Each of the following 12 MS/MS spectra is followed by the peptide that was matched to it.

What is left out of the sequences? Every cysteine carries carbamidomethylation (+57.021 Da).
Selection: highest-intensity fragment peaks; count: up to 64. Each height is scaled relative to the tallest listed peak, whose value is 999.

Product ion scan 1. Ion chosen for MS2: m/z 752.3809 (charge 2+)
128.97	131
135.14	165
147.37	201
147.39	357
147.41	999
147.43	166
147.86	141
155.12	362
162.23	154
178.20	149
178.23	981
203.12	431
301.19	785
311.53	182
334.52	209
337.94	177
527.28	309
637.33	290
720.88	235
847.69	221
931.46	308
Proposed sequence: VMGTLAM(ox)EKPEPGK
Estimated probability: 90%
Modifications: oxidation on M7
Chemical formula: C64H110N16O21S2
Backbone bonds with an ion: 4 of 13
Order not fixed by the main ion series: V1-M2, G3-A6, M7-K9, P10-E11, P12-K14
Fragment assignments: a(2) at 203.12; y(3) at 301.19; y(5) at 527.28; y(12)²⁺ at 637.33; y(8) at 931.46

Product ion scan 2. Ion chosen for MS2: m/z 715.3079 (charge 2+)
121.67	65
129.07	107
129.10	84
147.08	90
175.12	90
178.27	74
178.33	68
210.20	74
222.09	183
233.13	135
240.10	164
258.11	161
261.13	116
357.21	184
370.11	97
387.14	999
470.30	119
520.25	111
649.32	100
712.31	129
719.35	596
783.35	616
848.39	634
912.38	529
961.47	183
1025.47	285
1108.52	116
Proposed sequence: EQM(ox)LEAQDM(ox)FR
Estimated probability: 99%
Modifications: oxidation on M3 and oxidation on M9
Chemical formula: C58H92N16O22S2
Backbone bonds with an ion: 6 of 10
Order not fixed by the main ion series: E1-Q2, Q7-F10
Fragment assignments: y(1) at 175.12; int M(ox)L-CO at 233.13; b(2)-H2O at 240.10; b(2) at 258.11; int M(ox)L at 261.13; b(3)-H2O at 387.14; y(4)-CH4SO at 520.25; y(5) at 712.31; y(6)-CH4SO at 719.35; y(6) at 783.35; y(7)-CH4SO at 848.39; y(7) at 912.38; y(8)-CH4SO at 961.47; y(8) at 1025.47; y(9)-CH4SO at 1108.52

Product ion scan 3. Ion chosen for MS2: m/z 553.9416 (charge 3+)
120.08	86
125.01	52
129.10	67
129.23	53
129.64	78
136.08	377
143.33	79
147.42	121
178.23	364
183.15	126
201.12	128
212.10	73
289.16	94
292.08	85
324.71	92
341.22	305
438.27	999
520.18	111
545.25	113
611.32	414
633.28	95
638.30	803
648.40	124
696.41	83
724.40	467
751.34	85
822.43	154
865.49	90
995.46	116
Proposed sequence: MCEVLYSEPIPPPK
Estimated probability: 90%
Modifications: only the fixed ones
Chemical formula: C75H118N16O22S2
Backbone bonds with an ion: 6 of 13
Order not fixed by the main ion series: M1-C2, E3-V4, Y6-E8, P9-I10, P12-K14
Fragment assignments: y(1)-H2O at 129.10; Imm-Y at 136.08; b(2) at 292.08; y(6)²⁺ at 324.71; y(3) at 341.22; y(4) at 438.27; b(4) at 520.18; b(5) at 633.28; y(6) at 648.40

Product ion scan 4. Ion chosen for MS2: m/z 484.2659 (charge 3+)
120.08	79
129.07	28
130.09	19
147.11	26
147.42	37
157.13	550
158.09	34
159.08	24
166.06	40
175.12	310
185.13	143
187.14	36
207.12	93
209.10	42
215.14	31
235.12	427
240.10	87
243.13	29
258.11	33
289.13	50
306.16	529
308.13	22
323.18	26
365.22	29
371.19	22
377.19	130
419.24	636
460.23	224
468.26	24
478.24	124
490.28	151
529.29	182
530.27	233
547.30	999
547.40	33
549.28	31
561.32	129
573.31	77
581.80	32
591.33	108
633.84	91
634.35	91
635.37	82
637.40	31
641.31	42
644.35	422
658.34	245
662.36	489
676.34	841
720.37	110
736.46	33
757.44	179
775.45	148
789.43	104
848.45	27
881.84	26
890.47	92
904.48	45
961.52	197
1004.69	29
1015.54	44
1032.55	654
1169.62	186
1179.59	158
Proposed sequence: ALPHAATLEQLMR
Estimated probability: 99%
Modifications: none
Chemical formula: C63H107N19O18S
Backbone bonds with an ion: 11 of 12
Order not fixed by the main ion series: A1-L2
Fragment assignments: a(2) at 157.13; y(1)-NH3 at 158.09; y(1) at 175.12; b(2) at 185.13; int TL-CO at 187.14; int PH-CO at 207.12; int HA at 209.10; int TL at 215.14; int PH at 235.12; int EQ-H2O at 240.10; int LE at 243.13; int EQ at 258.11; y(2)-NH3 at 289.13; y(2) at 306.16; int LEQ at 371.19; int PHAA at 377.19; b(4) at 419.24; int PHAAT at 478.24; b(5) at 490.28; y(4)-H2O at 529.29; y(4)-NH3 at 530.27; y(4) at 547.30; b(6) at 561.32; b(11)²⁺ at 573.31; int PHAATL at 591.33; y(11)²⁺ at 633.84; b(7)-H2O at 644.35; y(5)-H2O at 658.34; b(7) at 662.36; y(5) at 676.34; b(8)-H2O at 757.44; b(8) at 775.45; y(6) at 789.43; y(7) at 890.47; b(9) at 904.48; y(8) at 961.52; y(9)-NH3 at 1015.54; b(10) at 1032.55; y(10) at 1169.62

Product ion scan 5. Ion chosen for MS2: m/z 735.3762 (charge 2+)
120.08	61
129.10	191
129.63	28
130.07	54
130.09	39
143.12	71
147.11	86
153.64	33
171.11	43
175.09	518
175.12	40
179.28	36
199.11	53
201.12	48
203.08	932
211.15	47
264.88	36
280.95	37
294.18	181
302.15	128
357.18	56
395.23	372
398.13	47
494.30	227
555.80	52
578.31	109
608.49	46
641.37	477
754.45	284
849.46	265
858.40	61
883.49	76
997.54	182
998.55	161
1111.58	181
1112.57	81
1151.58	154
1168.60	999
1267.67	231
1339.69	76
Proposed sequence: MAVGNNEIFVTFK
Estimated probability: 99%
Modifications: none
Chemical formula: C67H104N16O19S
Backbone bonds with an ion: 11 of 12
Order not fixed by the main ion series: M1-A2
Fragment assignments: Imm-F at 120.08; y(1)-H2O at 129.10; y(1)-NH3 at 130.09; int AV-CO at 143.12; y(1) at 147.11; int AV at 171.11; a(2) at 175.09; int VT at 201.12; b(2) at 203.08; y(2) at 294.18; b(3) at 302.15; int NEI at 357.18; y(3) at 395.23; y(4) at 494.30; y(5) at 641.37; y(6) at 754.45; y(7) at 883.49; y(8) at 997.54; y(9) at 1111.58; y(10)-NH3 at 1151.58; y(10) at 1168.60; y(11) at 1267.67

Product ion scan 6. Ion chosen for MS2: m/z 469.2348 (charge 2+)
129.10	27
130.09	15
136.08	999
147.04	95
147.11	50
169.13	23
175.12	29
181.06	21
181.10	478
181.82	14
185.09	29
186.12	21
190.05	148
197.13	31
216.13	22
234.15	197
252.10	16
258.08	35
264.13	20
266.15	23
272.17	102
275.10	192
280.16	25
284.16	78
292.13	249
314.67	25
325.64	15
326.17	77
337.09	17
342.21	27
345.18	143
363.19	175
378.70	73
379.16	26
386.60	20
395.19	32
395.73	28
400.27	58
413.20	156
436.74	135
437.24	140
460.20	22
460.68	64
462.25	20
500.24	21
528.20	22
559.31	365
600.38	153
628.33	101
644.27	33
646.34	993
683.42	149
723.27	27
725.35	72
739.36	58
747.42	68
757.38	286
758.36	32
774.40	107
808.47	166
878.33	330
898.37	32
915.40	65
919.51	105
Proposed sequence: YQSPVESK
Estimated probability: 99%
Modifications: none
Chemical formula: C41H64N10O15
Backbone bonds with an ion: 7 of 7
Order not fixed by the main ion series: none
Fragment assignments: y(1)-H2O at 129.10; y(1)-NH3 at 130.09; Imm-Y at 136.08; y(1) at 147.11; int PV-CO at 169.13; int SP at 185.09; int PV at 197.13; y(2)-H2O at 216.13; y(2) at 234.15; a(2) at 264.13; int SPV-H2O at 266.15; b(2)-NH3 at 275.10; y(5)²⁺ at 280.16; int SPV at 284.16; b(2) at 292.13; y(6)-H2O²⁺ at 314.67; int PVE at 326.17; y(3)-H2O at 345.18; y(3) at 363.19; y(7)-H2O²⁺ at 378.70; b(3) at 379.16; int SPVE at 413.20; y(4) at 462.25; y(5) at 559.31; y(6)-H2O at 628.33; y(6) at 646.34; y(7)-NH3 at 757.38; y(7) at 774.40

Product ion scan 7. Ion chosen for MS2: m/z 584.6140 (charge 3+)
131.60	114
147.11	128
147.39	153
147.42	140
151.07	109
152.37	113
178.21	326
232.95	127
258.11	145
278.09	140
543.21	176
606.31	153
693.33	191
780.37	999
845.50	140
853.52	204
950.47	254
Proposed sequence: DTQESIQGLSSWCLK
Estimated probability: 90%
Modifications: only the fixed ones
Chemical formula: C74H118N20O27S
Backbone bonds with an ion: 5 of 14
Order not fixed by the main ion series: D1-Q7, G8-L9, W12-L14
Fragment assignments: y(1) at 147.11; int QE at 258.11; b(5)-H2O at 543.21; y(4) at 606.31; y(5) at 693.33; y(6) at 780.37; y(8) at 950.47

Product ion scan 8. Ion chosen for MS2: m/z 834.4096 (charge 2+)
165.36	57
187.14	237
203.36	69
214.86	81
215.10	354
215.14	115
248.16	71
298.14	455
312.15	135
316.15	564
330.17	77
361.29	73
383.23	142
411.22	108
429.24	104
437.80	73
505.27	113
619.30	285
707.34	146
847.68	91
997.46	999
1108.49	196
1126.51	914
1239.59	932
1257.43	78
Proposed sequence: VDTILEYSQNQETK
Estimated probability: 99%
Modifications: none
Chemical formula: C71H114N18O28
Backbone bonds with an ion: 8 of 13
Order not fixed by the main ion series: V1-D2, Y7-Q9, Q11-E12, T13-K14
Fragment assignments: int TI-CO at 187.14; b(2) at 215.10; int TI at 215.14; y(2) at 248.16; b(3)-H2O at 298.14; int DTI-H2O at 312.15; b(3) at 316.15; int DTI at 330.17; b(4)-H2O at 411.22; b(4) at 429.24; y(4) at 505.27; y(5) at 619.30; y(8) at 997.46; y(9)-H2O at 1108.49; y(9) at 1126.51; y(10) at 1239.59

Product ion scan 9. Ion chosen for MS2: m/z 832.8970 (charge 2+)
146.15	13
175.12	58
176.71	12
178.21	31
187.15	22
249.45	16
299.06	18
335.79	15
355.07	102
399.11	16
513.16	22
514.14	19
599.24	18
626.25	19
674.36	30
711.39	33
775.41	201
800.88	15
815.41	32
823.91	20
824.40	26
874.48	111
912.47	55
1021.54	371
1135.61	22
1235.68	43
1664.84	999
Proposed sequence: EDGDNIFVTQENKR
Estimated probability: 90%
Modifications: none
Chemical formula: C69H109N21O27
Backbone bonds with an ion: 5 of 13
Order not fixed by the main ion series: E1-I6, Q10-K13
Fragment assignments: y(1) at 175.12; b(4)-H2O at 399.11; b(5)-H2O at 513.16; b(5)-NH3 at 514.14; b(6)-H2O at 626.25; y(5) at 674.36; y(6) at 775.41; y(7) at 874.48; y(8) at 1021.54

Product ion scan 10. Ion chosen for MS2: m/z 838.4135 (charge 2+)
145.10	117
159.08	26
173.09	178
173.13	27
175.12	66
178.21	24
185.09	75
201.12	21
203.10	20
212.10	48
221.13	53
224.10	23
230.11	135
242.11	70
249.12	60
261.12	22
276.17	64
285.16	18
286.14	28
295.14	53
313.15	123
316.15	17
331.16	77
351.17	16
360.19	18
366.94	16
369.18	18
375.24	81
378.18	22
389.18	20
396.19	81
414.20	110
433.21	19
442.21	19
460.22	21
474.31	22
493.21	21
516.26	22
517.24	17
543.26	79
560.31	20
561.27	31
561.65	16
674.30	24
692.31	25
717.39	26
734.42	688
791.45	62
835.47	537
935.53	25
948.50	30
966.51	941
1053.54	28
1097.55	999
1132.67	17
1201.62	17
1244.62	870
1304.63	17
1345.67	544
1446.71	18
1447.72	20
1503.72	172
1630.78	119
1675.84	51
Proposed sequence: TAGTTFMMTPYVVTR
Estimated probability: 99%
Modifications: none
Chemical formula: C74H118N18O22S2
Backbone bonds with an ion: 12 of 14
Order not fixed by the main ion series: T1-A2, P10-Y11
Fragment assignments: a(2) at 145.10; int GT at 159.08; b(2) at 173.09; int VT-CO at 173.13; y(1) at 175.12; int TT-H2O at 185.09; int VT at 201.12; int TT at 203.10; b(3)-H2O at 212.10; int TF-CO at 221.13; b(3) at 230.11; int TF at 249.12; int PY at 261.12; y(2) at 276.17; b(4)-H2O at 313.15; b(4) at 331.16; int PYV at 360.19; y(3) at 375.24; b(5)-H2O at 414.20; y(4) at 474.31; int MTPY at 493.21; int PYVVT at 560.31; b(6)-H2O at 561.27; b(7)-H2O at 692.31; y(6)-NH3 at 717.39; y(6) at 734.42; y(7) at 835.47; y(8)-H2O at 948.50; y(8) at 966.51; y(9) at 1097.55; y(10) at 1244.62; y(11) at 1345.67; y(12) at 1446.71; y(13) at 1503.72

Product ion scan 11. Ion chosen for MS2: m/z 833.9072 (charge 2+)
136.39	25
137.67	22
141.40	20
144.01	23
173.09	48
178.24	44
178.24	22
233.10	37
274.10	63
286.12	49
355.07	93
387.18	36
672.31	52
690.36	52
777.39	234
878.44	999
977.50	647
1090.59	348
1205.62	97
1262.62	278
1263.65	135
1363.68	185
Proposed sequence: ATMTGDLVTSSQAAASR
Estimated probability: 99%
Modifications: none
Chemical formula: C66H115N21O27S
Backbone bonds with an ion: 9 of 16
Order not fixed by the main ion series: A1-T2, S11-R17
Fragment assignments: b(2) at 173.09; int TM at 233.10; int TGD at 274.10; b(3)-H2O at 286.12; b(7)-H2O at 672.31; y(7) at 690.36; y(8) at 777.39; y(9) at 878.44; y(10) at 977.50; y(11) at 1090.59; y(12) at 1205.62; y(13) at 1262.62; y(14) at 1363.68

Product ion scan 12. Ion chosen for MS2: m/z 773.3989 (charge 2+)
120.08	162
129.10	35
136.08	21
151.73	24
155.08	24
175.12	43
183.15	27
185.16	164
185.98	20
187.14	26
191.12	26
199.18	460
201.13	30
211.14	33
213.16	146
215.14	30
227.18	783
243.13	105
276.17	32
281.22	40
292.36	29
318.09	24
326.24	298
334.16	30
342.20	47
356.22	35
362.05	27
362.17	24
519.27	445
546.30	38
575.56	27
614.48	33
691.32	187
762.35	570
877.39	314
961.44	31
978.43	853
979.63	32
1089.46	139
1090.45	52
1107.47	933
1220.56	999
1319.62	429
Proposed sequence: LLVLETDAGDGWTR
Estimated probability: 99%
Modifications: none
Chemical formula: C68H108N18O23
Backbone bonds with an ion: 10 of 13
Order not fixed by the main ion series: G9-D10, G11-W12
Fragment assignments: y(1) at 175.12; int LV-CO at 185.16; a(2) at 199.18; int LV at 213.16; int LE-CO at 215.14; b(2) at 227.18; int LE at 243.13; y(2) at 276.17; b(3) at 326.24; int VLE at 342.20; y(4) at 519.27; y(6) at 691.32; y(7) at 762.35; y(8) at 877.39; y(9) at 978.43; y(10)-H2O at 1089.46; y(10)-NH3 at 1090.45; y(10) at 1107.47; y(11) at 1220.56; y(12) at 1319.62

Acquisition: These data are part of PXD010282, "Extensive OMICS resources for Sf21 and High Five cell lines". The study's record names Spodoptera frugiperda and Trichoplusia ni. The protease used was trypsin. Where isotope peaks gave a fragment's charge, it was converted to its singly charged m/z.